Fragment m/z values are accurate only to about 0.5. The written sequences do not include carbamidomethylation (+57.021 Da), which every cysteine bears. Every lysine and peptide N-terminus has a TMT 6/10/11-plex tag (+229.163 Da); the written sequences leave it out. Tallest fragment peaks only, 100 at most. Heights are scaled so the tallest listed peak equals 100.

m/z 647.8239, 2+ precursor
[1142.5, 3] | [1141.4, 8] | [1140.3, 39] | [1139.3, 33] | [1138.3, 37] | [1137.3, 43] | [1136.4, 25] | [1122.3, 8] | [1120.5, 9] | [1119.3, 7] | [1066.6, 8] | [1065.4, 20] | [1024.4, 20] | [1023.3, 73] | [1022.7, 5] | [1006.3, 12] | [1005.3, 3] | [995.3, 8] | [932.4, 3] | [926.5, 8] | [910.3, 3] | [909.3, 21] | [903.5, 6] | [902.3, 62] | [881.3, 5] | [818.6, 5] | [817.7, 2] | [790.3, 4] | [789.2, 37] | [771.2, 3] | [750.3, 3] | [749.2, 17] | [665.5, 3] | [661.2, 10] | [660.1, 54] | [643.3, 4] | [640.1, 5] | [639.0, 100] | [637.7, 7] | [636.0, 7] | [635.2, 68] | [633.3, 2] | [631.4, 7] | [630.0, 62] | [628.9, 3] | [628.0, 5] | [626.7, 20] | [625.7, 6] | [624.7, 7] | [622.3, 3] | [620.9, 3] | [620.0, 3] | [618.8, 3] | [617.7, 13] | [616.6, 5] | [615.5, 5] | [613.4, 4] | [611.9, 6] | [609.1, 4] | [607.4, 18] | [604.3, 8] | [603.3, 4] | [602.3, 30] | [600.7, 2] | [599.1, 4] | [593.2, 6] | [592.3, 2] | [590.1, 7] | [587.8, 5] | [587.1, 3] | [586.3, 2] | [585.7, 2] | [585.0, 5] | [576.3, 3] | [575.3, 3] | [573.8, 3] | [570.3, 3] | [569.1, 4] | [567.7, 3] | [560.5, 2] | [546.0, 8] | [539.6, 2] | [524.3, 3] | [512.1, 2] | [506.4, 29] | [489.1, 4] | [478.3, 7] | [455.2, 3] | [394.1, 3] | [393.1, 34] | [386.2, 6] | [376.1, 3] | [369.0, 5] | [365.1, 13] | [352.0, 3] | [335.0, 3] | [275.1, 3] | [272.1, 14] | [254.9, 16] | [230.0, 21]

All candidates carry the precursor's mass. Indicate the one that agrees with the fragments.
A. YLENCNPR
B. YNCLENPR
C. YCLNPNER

Chosen: A (YLENCNPR).

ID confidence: firm
Interpreted peaks:
272.1 → y2
546.0 → y4
660.1 → y5
789.2 → y6
902.3 → y7
393.1 → b1
506.4 → b2
635.2 → b3
749.2 → b4
909.3 → b5
1023.3 → b6
1120.5 → b7
254.9 → y2-NH3
771.2 → y6-H2O
1005.3 → b6-H2O
1006.3 → b6-NH3
365.1 → a1
478.3 → a2
639.0 → p-H2O 2+
394.1 → b1 iso1
636.0 → b3 iso1
661.2 → y5 iso1
750.3 → b4 iso1
790.3 → y6 iso1
903.5 → y7 iso1
910.3 → b5 iso1
1024.4 → b6 iso1